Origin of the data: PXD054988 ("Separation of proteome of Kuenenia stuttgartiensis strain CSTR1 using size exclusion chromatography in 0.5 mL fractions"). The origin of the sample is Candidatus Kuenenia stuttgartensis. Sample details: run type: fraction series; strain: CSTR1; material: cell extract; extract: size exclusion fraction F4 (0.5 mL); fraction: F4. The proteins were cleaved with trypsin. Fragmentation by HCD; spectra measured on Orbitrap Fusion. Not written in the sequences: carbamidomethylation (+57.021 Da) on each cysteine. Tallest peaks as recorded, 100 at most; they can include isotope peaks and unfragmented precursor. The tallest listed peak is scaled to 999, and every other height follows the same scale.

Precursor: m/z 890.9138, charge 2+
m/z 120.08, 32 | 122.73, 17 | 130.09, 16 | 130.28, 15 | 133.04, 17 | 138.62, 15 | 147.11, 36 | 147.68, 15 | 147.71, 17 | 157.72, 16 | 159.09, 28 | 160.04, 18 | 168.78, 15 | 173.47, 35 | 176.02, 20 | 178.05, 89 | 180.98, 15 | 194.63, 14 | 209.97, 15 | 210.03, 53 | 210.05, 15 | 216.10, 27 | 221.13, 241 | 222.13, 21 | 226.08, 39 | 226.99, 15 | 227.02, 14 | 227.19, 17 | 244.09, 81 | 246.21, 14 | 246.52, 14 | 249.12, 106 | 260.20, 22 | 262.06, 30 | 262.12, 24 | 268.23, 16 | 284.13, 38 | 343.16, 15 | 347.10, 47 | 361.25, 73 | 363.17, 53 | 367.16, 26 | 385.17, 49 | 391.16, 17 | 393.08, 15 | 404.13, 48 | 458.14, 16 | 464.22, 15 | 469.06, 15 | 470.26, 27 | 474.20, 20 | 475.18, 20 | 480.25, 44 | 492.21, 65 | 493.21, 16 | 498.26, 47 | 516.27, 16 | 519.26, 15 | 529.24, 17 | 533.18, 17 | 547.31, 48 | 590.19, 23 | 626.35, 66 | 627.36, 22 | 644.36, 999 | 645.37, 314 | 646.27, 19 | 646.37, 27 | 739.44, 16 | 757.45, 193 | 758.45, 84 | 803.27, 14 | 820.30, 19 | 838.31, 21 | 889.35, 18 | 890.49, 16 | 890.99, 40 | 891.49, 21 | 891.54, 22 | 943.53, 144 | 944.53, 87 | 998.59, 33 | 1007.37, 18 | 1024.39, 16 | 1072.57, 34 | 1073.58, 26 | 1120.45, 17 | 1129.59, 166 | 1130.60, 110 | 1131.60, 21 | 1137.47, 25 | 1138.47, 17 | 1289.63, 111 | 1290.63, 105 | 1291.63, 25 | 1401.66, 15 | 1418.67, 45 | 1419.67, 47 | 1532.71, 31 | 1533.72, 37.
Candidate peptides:
* TFNECGEWLPGETLK | 99%
PTMs: only the fixed ones
Mass error: -0.4 ppm
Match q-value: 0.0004
Protein match: Isocitrate dehydrogenase [NADP] (icdA, Q1Q2X7)
Precursor neutral mass: 1779.813 Da
Fragment matches:
120.08: imm(F)
130.09: y1-NH3
133.04: imm(C(cam))
147.11: y1
159.09: imm(W)
216.10: internal NE-CO
221.13: a2
222.13: a2 iso1
226.08: internal NE-H2O
244.09: internal NE
249.12: b2
260.20: y2
262.12: internal FN
284.13: internal PGE
347.10: internal ECG
361.25: y3
363.17: b3
385.17: internal PGET
391.16: internal FNE
404.13: internal NEC
464.22: a4
474.20: b4-H2O
475.18: b4-NH3
492.21: b4
493.21: b4 iso1
498.26: internal PGETL
533.18: internal CGEW
547.31: y5
626.35: y6-H2O
627.36: y6-H2O iso1
644.36: y6
645.37: y6 iso1
646.37: y6 iso2
739.44: y7-H2O
757.45: y7
758.45: y7 iso1
820.30: b7-H2O
838.31: b7
943.53: y8
944.53: y8 iso1
1007.37: b8-NH3
1024.39: b8
1072.57: y9
1073.58: y9 iso1
1120.45: b9-NH3
1129.59: y10
1130.60: y10 iso1
1131.60: y10 iso2
1137.47: b9
1138.47: b9 iso1
1289.63: y11
1290.63: y11 iso1
1291.63: y11 iso2
1418.67: y12
1419.67: y12 iso1
1532.71: y13
1533.72: y13 iso1